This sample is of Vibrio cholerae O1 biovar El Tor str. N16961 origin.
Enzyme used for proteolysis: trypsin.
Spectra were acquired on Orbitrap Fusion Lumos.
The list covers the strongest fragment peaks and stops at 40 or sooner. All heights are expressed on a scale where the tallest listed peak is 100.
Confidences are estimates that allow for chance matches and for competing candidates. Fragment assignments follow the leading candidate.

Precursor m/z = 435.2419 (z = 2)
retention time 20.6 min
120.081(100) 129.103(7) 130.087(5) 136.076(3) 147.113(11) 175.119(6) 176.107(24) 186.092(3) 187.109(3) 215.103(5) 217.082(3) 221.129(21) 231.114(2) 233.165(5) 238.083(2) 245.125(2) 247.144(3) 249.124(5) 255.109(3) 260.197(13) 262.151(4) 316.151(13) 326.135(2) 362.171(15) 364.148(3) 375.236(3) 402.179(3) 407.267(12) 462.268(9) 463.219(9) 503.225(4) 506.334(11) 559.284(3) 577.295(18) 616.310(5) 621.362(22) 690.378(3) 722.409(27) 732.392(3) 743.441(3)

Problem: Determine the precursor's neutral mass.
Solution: It comes to 868.469 Da, via (m/z − 1.00728) × 2.

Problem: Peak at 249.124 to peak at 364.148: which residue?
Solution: The gap is 115.024, which matches aspartate (D), residue mass 115.027.

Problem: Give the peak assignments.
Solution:
- y1, 147.113
- y2, 260.197
- y3, 407.267
- y4, 506.334
- y5, 621.362
- y6, 722.409
- b2, 249.124
- b3, 364.148
- b4, 463.219
- y1-H2O, 129.103
- y1-NH3, 130.087
- b2-H2O, 231.114
- a2, 221.129
- int(DV-CO), 187.109
- int(DV), 215.103
- int(TD), 217.082
- int(VF), 247.144
- int(TDV), 316.151
- int(DVF), 362.171
- F immonium, 120.081

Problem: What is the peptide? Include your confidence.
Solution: FTDVFIK
Assignment confidence: high
Next best: none close

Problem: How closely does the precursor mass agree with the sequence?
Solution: Error -0.2 ppm vs. calculated m/z 435.2420.

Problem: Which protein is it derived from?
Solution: Multidrug resistance protein, putative (VC_0164, Q9KVI2), residues 3 to 9.

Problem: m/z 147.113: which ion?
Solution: The ion at m/z 147.113 is y1, corresponding to the last residue (K), charge 1+.